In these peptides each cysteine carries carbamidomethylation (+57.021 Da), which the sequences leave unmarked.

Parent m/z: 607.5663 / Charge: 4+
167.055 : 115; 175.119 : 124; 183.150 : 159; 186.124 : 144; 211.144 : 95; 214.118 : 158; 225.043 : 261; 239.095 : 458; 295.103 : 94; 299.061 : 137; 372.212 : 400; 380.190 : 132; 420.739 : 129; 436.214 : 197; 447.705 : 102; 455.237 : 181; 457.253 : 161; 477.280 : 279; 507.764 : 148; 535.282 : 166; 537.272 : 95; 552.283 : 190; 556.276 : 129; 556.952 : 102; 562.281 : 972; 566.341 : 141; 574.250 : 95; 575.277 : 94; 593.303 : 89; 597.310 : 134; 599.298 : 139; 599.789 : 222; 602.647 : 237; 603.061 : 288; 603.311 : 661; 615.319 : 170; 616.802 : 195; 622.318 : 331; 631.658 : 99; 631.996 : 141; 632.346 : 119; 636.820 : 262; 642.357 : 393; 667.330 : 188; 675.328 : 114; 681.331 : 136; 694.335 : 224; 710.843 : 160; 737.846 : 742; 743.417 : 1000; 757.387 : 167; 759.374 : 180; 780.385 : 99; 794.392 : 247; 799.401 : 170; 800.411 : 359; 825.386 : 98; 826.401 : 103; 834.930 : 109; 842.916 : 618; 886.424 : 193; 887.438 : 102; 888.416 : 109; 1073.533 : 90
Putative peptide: KRGDASKPLSDAQGKEHSVSSSR [99%]
Chemical formula: C98H167N35O37
Error: +4.1 ppm
Backbone bonds with an ion: 14 of 22
Residues the ladder does not order: K1-D4, A5-S6, A12-Q13, G14-K15
Interpreted peaks: 175.119 y1, 183.150 int(PL-CO), 186.124 int(GK), 211.144 int(PL), 372.212 b7²⁺, 380.190 y7²⁺, 420.739 b8²⁺, 436.214 y4, 457.253 b4, 477.280 b9²⁺, 535.282 y5, 537.272 y10²⁺, 562.281 y16³⁺, 597.310 b6-H2O, 602.647 b17³⁺, 603.061 precursor-H2O⁴⁺, 603.311 precursor-NH3⁴⁺, 615.319 b6, 622.318 y6, 631.658 b18³⁺, 631.996 b18³⁺+i, 636.820 y12²⁺, 694.335 y13²⁺, 737.846 y14²⁺, 743.417 b7, 759.374 y7, 794.392 y15²⁺, 834.930 b16²⁺, 842.916 y16²⁺, 888.416 y8, 1073.533 y10

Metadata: Sample: Homo sapiens. Sample conditions: strain: HEK293T; material: cells. Digestion of the proteins employed trypsin. Fragmentation was done with HCD.